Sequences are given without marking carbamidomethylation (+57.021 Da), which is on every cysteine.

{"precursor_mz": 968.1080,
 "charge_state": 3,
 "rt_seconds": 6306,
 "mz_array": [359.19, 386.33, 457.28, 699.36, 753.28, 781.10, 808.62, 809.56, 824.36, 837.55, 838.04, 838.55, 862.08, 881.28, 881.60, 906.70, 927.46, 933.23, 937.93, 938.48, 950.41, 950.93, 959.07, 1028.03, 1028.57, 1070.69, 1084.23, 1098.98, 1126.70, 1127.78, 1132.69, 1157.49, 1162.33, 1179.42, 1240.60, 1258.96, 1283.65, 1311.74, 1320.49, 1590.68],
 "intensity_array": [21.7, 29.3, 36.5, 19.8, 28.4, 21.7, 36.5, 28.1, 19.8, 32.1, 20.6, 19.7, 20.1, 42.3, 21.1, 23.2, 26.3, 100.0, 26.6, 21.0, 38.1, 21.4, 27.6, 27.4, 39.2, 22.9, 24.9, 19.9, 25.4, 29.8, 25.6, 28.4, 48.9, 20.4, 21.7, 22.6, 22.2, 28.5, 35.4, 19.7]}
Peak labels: 753.28 (y6), 824.36 (y7 +A), 881.28 (y8 +G), 1028.57 (y9 +F), 1157.49 (y10 +E), 1320.49 (y11 +Y), 699.36 (b14++), 937.93 (b19++), 1132.69 (b23++), 950.41 (y19-H2O++)
Peptide call: FGVLHNVSMGGLQGGGAYEFGANYGEDR (good)
Formula: C127H184N36O41S | Monoisotopic mass: 2901.3140 Da | Precursor error: -4.1 ppm | Share of listed intensity explained: 27% | Bond coverage: 8 of 27 | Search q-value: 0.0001 | Residues the ladder does not order: F1-G14, G15-A17, Y24-R28

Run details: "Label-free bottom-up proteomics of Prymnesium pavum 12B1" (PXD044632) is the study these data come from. Origin (species): Prymnesium parvum. Lyophilized cells lysed in urea/SDS buffer, sonicated, reduced (DTT), alkylated (IAA), trypsin digested; nanoLC C18 (150 mm) 183-min gradient, Orbitrap Fusion positive mode, data-dependent HCD with ion-trap MS2. Sample details: strain: 12B1; material: lyophilized cell pellet; extract: tryptic peptides (urea/SDS lysate). enzyme=trypsin. Fragmentation by CID; spectra measured on Orbitrap Fusion. Low-resolution MS/MS; allow 0.5 m/z on fragment masses.